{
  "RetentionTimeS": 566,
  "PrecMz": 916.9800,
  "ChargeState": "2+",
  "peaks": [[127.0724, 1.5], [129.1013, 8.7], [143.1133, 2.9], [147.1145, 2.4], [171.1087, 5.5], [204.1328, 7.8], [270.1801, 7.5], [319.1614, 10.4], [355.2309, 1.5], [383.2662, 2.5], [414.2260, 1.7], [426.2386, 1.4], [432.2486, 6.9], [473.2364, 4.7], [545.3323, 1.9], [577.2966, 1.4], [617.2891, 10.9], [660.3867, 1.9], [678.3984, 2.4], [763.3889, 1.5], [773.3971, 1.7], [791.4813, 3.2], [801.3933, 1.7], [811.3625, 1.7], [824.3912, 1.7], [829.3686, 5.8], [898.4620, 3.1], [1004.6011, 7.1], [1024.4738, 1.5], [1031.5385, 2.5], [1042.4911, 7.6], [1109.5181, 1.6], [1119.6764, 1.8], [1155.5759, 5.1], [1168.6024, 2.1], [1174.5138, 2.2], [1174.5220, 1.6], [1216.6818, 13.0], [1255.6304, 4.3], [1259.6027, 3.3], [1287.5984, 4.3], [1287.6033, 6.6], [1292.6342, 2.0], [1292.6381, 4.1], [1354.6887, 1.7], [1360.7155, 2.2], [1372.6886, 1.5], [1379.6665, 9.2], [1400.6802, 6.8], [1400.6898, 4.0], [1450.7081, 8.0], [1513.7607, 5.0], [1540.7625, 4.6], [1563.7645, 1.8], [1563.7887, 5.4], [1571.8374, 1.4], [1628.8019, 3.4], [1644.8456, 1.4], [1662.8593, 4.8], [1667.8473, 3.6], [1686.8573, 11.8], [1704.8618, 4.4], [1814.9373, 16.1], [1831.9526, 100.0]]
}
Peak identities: b12 = 1216.6818, b17 = 1686.8573, y6 = 617.2891, y13 = 1379.6665, y1-18 = 129.1013, y14 = 1450.7081, y10 = 1042.4911, b3 = 270.1801, b10 = 1004.6011, y8 = 829.3686, y15 = 1563.7887, y11 = 1155.5759, y16 = 1662.8593, y4 = 473.2364, b8 = 791.4813, b4 = 383.2662, b7 = 678.3984, y1 = 147.1145, y12 = 1292.6342, b7-18 = 660.3867, y8-18 = 811.3625, y15-18^2 = 773.3971, y10-18 = 1024.4738, y16-18 = 1644.8456, b16 = 1571.8374
Candidate: AVVLASHLGRPN[Deamidated]GSPNDK (very high)
Modifications: deamidation on N12
Monoisotopic mass: 1831.9541 Da
Error: -4.7 ppm
Explained intensity: 35%
Measured neutral mass: 1831.945 Da

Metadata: The enzyme used for digestion was trypsin.